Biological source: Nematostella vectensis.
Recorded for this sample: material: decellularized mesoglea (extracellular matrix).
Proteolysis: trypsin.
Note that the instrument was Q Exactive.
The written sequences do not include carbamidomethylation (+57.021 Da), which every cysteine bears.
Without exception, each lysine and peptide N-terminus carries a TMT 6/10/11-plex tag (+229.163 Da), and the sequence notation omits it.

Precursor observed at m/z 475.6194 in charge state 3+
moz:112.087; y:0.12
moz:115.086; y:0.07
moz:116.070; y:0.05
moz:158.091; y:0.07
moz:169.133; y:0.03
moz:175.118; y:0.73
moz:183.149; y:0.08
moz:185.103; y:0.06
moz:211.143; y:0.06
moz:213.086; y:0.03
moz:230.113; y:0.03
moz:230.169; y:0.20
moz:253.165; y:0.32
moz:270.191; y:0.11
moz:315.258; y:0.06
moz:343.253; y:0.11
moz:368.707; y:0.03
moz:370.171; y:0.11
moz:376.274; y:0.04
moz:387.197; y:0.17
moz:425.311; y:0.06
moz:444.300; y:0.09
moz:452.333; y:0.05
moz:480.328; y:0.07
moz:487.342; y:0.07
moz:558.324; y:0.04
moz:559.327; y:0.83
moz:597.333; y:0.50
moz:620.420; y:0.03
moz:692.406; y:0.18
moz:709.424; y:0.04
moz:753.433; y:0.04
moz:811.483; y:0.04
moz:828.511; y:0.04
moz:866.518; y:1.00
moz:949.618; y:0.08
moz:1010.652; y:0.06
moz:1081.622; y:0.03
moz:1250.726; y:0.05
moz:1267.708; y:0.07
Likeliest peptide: LTDIRPIPDR [confident]
PTMs: only the fixed ones
Elemental formula: C60[13C]4H110N17[15N]O18
Calculated mass: 1423.8350 Da
Intensity explained: 77%
Protein: Syndetin C-terminal domain-containing protein (NEMVEDRAFT_v1g100869, A7S1F6)
Position in protein: 412-421
Stretches of unproven order: P6-I7, P8-D9
Assignments:
175.118,y(1)
387.197,y(3)
597.333,y(5)
753.433,y(6)
866.518,y(7)
343.253,b(1)
444.300,b(2)
559.327,b(3)
828.511,b(5)
1250.726,b(9)
158.091,y(1)-17
370.171,y(3)-17
368.707,y(6)-17^2
811.483,b(5)-17
315.258,a(1)
183.149,int. PI-28
211.143,int. PI
213.086,int. PD
270.191,int. IR
480.328,int. IRPI
112.087,immonium R-17
230.169,cleaved tag